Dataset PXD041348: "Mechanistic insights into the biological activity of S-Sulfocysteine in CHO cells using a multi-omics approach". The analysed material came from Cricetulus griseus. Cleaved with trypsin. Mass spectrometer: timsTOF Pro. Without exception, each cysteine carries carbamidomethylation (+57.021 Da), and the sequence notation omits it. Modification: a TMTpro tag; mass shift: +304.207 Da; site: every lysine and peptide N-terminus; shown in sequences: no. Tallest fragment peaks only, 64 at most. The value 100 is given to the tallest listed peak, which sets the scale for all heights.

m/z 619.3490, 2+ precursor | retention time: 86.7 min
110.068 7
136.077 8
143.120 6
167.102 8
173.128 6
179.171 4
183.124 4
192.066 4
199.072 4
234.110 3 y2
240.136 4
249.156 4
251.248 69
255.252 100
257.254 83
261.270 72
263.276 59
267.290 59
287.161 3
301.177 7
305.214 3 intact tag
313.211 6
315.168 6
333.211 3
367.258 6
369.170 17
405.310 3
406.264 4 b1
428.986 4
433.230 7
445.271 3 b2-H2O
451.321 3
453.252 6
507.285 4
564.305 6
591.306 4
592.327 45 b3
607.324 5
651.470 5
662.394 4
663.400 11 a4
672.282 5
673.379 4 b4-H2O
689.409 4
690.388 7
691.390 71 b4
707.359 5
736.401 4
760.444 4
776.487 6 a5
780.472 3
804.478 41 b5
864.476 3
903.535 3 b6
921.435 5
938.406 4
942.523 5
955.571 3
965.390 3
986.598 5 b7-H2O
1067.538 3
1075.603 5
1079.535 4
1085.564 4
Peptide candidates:
- TGEVLVTTN 98%
Modified residues: only the fixed ones | Chemical formula: C47[13C]7H93N11[15N]2O19 | Calculated mass: 1236.6886 Da | Error: -4.2 ppm | Matched intensity: 23% | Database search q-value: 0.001 | Termini: one end was not made by the enzyme